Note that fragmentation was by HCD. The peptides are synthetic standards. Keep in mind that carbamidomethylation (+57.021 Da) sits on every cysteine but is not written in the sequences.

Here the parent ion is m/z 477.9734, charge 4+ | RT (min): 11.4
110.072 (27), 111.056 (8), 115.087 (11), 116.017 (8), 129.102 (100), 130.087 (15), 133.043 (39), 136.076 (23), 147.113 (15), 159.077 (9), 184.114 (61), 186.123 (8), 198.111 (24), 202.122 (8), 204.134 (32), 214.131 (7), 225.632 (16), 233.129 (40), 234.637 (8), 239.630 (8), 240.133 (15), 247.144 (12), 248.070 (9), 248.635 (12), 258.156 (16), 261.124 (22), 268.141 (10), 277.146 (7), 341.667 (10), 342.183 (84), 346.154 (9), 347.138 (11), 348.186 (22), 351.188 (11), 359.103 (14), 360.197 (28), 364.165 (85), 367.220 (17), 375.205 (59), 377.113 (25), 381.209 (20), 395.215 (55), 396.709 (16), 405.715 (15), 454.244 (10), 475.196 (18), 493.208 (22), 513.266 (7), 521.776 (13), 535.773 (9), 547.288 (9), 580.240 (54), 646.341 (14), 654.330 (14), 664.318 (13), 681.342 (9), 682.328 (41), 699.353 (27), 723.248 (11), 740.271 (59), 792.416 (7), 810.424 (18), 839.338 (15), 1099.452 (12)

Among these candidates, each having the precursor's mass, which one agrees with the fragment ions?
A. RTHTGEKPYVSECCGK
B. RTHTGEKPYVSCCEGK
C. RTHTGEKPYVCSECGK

Answer: C, RTHTGEKPYVCSECGK. Matched b and y fragment ions: 17 for A, 17 for B and 19 for C.

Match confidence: 0.99
Assigned peaks: {"110.072": "imm. H", "129.102": "y1-H2O", "130.087": "y1-NH3", "133.043": "imm. C(cam)", "136.076": "imm. Y", "147.113": "y1", "159.077": "internal TG", "186.123": "y2-H2O", "198.111": "b3(2+)", "204.134": "y2", "233.129": "internal PY-CO", "239.630": "b4-H2O(2+)", "248.070": "internal CS", "248.635": "b4(2+)", "258.156": "b2", "261.124": "internal PY", "268.141": "b5-H2O(2+)", "277.146": "b5(2+)", "341.667": "b6(2+)", "346.154": "y3-H2O", "347.138": "y3-NH3", "359.103": "internal CSE-H2O", "364.165": "y3", "367.220": "a3", "377.113": "internal CSE", "395.215": "b3", "396.709": "b7-H2O(2+)", "405.715": "b7(2+)", "454.244": "b8(2+)", "475.196": "y4-H2O", "493.208": "y4", "535.773": "b9(2+)", "580.240": "y5", "654.330": "a6", "664.318": "b6-H2O", "682.328": "b6", "723.248": "y6-NH3", "740.271": "y6", "792.416": "b7-H2O", "810.424": "b7", "839.338": "y7", "1099.452": "y9"}